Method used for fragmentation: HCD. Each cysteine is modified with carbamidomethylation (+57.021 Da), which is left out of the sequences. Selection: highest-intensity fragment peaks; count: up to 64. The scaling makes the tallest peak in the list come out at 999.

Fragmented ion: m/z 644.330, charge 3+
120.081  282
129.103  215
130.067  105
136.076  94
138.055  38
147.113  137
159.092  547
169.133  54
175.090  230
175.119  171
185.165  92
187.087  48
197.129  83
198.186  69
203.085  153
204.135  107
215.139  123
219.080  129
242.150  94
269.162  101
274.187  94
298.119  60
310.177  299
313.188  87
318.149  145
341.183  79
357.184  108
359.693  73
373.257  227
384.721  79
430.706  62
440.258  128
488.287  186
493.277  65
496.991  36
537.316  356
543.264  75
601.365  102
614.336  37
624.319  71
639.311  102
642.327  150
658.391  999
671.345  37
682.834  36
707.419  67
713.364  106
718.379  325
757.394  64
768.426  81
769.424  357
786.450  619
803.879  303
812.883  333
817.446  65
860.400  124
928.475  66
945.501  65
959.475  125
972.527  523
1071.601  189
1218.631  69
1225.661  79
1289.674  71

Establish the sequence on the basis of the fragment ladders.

The 3+ precursor ion, m/z 644.330, has neutral mass 1929.968 Da.

y ions in order from the C-terminus, measured from water plus a proton (19.018):
y1 175.119: +156.101 = R
y2 274.187: +99.068 = V
y3 373.257: +99.070 = V
y4 488.287: +115.030 = D
y5 601.365: +113.078 = L/I
y6 658.391: +57.026 = G
y7 786.450: +128.059 = Q
y8 972.527: +186.077 = W
y9 1071.601: +99.074 = V
y10 1218.631: +147.030 = M(+15.99)
y11 1289.674: +71.043 = A
Beyond the last y ion, up to the whole peptide (MH+): 641.30 = a gap that this step does not resolve

Series: b; read from: N-terminus; start: a proton (1.007):
b2 203.085: +202.078 = possibly A + M, or D + S, or T + T
b? 543.264: +340.179 = a gap that this step does not resolve
b? 642.327: +99.063 = V
b? 713.364: +71.037 = A
b? 860.400: +147.036 = M(+15.99)
b? 959.475: +99.075 = V

Result: [gap 202.078][gap 340.179]VAM(ox)VWQGLDVVR, incomplete where a mass is shown. L = Leu or Ile.

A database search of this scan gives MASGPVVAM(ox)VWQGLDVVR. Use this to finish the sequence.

The gap of 202.078 is MA, calculated 202.078.
The gap of 340.179 is SGPV, calculated 340.175.
Total: 1929.980 Da calculated, 1929.968 Da from the precursor.

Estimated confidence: strong, 90%
Peak annotations:
y6 658.39
y7 786.45
W immonium 159.09
y8 972.53
y7-NH3 769.42
a2 175.09
y3 373.26
y9 1071.60
y4 488.29
y1 175.12
b2 203.09
b7 642.33
int(VAM(ox)) 318.15
int(AM(ox)) 219.08
b10 959.48
b9 860.40
b8 713.36
y5 601.37
y2 274.19
int(PV) 197.13
y7-H2O 768.43
y7-H2O(2+) 384.72
int(SGPV) 341.18
b6 543.26
y11 1289.67
b7-H2O 624.32
y10 1218.63
int(PV-CO) 169.13
a7 614.34